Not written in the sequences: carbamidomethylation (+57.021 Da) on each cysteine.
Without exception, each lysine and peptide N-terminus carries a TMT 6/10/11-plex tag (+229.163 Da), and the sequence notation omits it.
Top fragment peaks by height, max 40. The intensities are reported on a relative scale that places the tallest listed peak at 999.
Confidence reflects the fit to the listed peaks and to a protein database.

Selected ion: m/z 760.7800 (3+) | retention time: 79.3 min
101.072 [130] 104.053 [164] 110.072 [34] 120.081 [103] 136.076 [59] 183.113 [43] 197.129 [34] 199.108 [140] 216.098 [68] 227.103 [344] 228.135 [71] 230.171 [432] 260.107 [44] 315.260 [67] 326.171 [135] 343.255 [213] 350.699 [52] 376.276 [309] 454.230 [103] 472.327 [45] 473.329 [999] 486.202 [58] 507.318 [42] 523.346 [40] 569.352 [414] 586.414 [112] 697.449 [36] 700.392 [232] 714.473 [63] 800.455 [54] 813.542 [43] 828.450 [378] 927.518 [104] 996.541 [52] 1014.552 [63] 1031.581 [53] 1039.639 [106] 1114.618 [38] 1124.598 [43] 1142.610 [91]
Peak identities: y1 +K (376.276), y2 +P (473.329), y3 +L (586.414), y4 +Q (714.473), y5 +V (813.542), y7 +PE (1039.639), b1 +L (343.255), b3 +PE (569.352), b4 +M (700.392), b5 +Q (828.450), b6 +V (927.518), b7 +S (1014.552), b8 +Q (1142.610), y4-NH3 (697.449), b7-H2O (996.541), b8-H2O (1124.598), a1 (315.260), a5 (800.455), a8 (1114.618), internal-VP (197.129), internal-PE-CO (199.108), internal-SQ (216.098), internal-PE (227.103), internal-QV (228.135), internal-MQ (260.107), internal-VPE (326.171), internal-QVPE (454.230), internal-PEMQ (486.202), Imm-Q (101.072), Imm-M (104.053), whole tag (230.171)
Best candidate: LPEMQVSQVPEVQLPK
Assignment confidence: highly likely
Elemental formula: C97[13C]8H176N22[15N]2O29S; Monoisotopic mass: 2279.2965 Da; Precursor error: +9.5 ppm; Intensity explained: 92%; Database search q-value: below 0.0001; From protein: Periaxin (Prx, O55103); Protein positions: 707-722; Precursor neutral mass: 2279.318 Da; Residues whose order the peaks leave open: P2-E3, P10-E11

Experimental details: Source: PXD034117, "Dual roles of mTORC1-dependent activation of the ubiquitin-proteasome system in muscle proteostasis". The sample under study is from Mus musculus. The sample: material: skeletal muscle. Protease used: trypsin. The instrument used was Q Exactive HF.